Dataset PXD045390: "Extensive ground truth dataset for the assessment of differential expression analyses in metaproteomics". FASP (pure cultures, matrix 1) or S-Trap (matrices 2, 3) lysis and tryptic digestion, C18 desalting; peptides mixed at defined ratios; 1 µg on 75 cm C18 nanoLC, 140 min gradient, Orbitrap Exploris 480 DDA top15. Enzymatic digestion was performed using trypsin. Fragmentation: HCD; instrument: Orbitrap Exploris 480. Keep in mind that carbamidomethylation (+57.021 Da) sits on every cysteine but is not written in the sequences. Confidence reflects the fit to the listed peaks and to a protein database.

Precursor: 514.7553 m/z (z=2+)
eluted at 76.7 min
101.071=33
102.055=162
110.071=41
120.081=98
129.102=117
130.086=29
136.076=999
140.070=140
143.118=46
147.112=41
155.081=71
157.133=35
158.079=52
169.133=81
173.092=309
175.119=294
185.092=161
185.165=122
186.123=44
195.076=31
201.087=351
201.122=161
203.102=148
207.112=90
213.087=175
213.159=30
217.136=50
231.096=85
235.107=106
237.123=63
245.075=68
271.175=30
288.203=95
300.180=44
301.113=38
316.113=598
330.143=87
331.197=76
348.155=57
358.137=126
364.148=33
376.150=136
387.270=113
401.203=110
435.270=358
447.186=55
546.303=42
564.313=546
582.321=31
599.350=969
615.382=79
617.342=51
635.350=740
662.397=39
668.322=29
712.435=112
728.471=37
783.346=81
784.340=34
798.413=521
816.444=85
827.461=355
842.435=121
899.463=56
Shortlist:
1. ETYAEFLR [high, 99%]
Mods: none
Precursor error: -1.4 ppm
Matched intensity: 49%
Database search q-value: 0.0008
Protein's organism: Rhizobium johnstonii
Observed mass: 1027.496 Da
Residues the ladder does not order: none
Fragment matches:
  175.119 y1 +R
  288.203 y2 +L
  435.270 y3 +F
  564.313 y4 +E
  635.350 y5 +A
  798.413 y6 +Y
  899.463 y7 +T
  231.096 b2 +ET
  271.175 y2-17
  546.303 y4-18
  617.342 y5-18
  213.087 b2-18
  376.150 b3-18
  447.186 b4-18
  102.055 a1
  203.102 a2
  207.112 internal YA-28
  235.107 internal YA
  330.143 internal AEF-18
  348.155 internal AEF
  364.148 internal YAE
  120.081 immonium F
  136.076 immonium Y
Apparently also in the isolation window: AEDIPDLVR, 2+, precursor 514.28. Ions: b2 201.087, b3 316.113, y3 387.270, y5 599.350, y6 712.435, y7 827.461